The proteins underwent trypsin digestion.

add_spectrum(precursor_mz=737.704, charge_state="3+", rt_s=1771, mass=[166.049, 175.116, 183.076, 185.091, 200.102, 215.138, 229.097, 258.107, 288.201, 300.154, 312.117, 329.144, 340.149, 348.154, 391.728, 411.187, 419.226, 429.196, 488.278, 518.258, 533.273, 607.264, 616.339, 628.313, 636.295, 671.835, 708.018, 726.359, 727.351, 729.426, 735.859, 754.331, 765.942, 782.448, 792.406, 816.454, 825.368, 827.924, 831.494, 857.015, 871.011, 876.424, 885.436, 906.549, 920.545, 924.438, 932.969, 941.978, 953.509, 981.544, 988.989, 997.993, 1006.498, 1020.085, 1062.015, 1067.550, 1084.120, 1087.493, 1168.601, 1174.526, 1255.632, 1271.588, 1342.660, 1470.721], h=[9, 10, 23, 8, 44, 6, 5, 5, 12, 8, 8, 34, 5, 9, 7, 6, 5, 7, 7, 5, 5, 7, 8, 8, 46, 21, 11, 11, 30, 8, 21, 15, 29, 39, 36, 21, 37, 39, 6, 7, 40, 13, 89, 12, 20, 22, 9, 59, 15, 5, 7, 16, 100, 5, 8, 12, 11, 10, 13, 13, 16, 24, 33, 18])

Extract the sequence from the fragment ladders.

Precursor m/z = 737.704, charge = 3+, neutral mass = 2210.090 Da.

From the C-terminus, the y series, with water plus one proton (19.018) as its origin:
y1 175.116: +156.098 = R
y2 288.201: +113.085 = L/I
y4 488.278: +200.077 = a gap that could be A + E, or C + P
y5 616.339: +128.061 = Q
y6 729.426: +113.087 = L/I
y7 816.454: +87.028 = S
y8 953.509: +137.055 = H
y9 1067.550: +114.041 = N
y10 1168.601: +101.051 = T
y11 1255.632: +87.031 = S
y12 1342.660: +87.028 = S
y13 1470.721: +128.061 = Q
From: last y ion; to: whole peptide (MH+); difference: 740.38 = an unresolved gap

b series, N-terminal residue first, counted from a proton (1.007):
b2 200.102: +199.095 = a gap that could be A + Q
b3 329.144: +129.042 = E

From b 329.144, y 1470.721 and the neutral mass: 412.24 = an unresolved gap

Together the steps give <199.095>E<412.24>QSSTNHSLQ<200.077>LR, with each open stretch written as its mass. L stands for leucine or isoleucine, which have the same mass.

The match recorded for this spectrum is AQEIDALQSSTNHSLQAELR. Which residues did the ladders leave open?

199.095 Da is AQ, whose residues add up to 199.096.
412.24 Da is IDAL, whose residues add up to 412.232.
200.077 Da is AE, whose residues add up to 200.080.
Whole peptide: calculated 2210.093 Da, measured 2210.090.

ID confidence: very strong, 99%
Identified fragments:
1006.498 y18^2+
885.436 y16^2+
941.978 y17^2+
200.102 b2
827.924 y15^2+
792.406 y14^2+
329.144 b3
1342.660 y12
727.351 y13-17^2+
183.076 b2-17
735.859 y13^2+
816.454 y7
671.835 y12^2+
1470.721 y13
997.993 y18-17^2+
1255.632 y11
953.509 y8
876.424 y16-18^2+
1168.601 y10
1067.550 y9
288.201 y2
175.116 y1
932.969 y17-18^2+
729.426 y6
1062.015 y19-17^2+
312.117 b3-17
616.339 y5
628.313 y11^2+
429.196 EIDA internal
488.278 y4
258.107 QE internal
Another precursor seems to contribute: TTPSYVAFTDSER, 2+, precursor 737.35. Ions: b3 300.154, y5 607.264, y6 754.331, y7 825.368, y8 924.438, y9 1087.493, y10 1174.526, y11 1271.588